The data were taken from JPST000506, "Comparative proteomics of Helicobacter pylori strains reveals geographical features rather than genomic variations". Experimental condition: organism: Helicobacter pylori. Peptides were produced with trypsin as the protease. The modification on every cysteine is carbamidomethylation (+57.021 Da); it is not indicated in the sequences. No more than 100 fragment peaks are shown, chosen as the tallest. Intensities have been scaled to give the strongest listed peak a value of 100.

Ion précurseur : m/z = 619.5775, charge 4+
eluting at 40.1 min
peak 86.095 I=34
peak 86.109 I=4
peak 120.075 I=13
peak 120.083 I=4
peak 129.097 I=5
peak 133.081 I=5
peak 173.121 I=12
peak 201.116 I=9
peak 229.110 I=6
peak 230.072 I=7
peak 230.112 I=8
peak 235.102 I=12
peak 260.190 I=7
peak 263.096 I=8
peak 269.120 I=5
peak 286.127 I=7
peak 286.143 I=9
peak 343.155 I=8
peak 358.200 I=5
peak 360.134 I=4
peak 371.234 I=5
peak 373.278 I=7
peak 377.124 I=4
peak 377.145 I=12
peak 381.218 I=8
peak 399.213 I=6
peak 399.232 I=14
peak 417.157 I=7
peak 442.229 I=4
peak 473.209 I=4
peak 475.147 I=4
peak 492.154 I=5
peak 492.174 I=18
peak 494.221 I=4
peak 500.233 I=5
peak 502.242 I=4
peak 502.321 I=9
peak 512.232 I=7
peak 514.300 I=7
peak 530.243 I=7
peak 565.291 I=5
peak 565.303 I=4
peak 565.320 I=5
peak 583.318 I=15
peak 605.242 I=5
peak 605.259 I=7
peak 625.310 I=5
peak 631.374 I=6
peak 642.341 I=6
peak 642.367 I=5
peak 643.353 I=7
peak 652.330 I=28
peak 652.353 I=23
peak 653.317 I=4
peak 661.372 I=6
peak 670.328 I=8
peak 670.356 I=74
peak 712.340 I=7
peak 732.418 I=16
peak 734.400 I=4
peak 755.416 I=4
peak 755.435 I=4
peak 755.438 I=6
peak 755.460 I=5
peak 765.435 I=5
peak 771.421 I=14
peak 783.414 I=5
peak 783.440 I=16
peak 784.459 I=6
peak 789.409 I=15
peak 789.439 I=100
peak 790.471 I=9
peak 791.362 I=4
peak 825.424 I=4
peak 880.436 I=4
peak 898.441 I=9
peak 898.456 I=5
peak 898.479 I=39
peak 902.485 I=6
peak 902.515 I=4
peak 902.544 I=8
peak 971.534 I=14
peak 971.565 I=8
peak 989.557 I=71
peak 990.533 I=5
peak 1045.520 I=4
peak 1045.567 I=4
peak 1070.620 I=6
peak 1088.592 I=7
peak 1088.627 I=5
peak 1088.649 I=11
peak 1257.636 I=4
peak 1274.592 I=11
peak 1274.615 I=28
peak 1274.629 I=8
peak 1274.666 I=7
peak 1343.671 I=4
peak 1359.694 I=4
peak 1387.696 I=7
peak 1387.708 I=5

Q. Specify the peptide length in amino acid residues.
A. The peptide has 22 residues.

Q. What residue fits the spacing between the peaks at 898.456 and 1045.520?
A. It works out to 147.064, which fits phenylalanine (F) (residue mass 147.068).

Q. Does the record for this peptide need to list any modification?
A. No, there is none to report.

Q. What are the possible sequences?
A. ERLPSSIDFNDLVSIGTEELIK
Confidence: 99%

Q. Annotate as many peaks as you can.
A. 86.10 Imm-L/I, 120.08 Imm-F, 269.12 b2-17, 358.20 y6-17^2+, 371.23 a3, 373.28 y3, 377.15 int. DFN, 381.22 b3-18, 399.23 b3, 442.23 int. NDLV, 492.17 int. DFND, 500.23 int. PSSID, 502.32 y4, 565.30 b5-18, 583.32 b5, 631.37 y5, 652.33 b6-18, 653.32 b6-17, 670.36 b6, 732.42 y6, 755.44 a7, 765.44 b7-18, 771.42 y7-18, 783.44 b7, 789.44 y7, 880.44 b8-18, 898.46 b8, 902.52 y8, 971.53 y9-18, 989.56 y9, 1045.52 b9, 1070.62 y10-18, 1088.63 y10, 1274.59 b11, 1359.69 a12, 1387.70 b12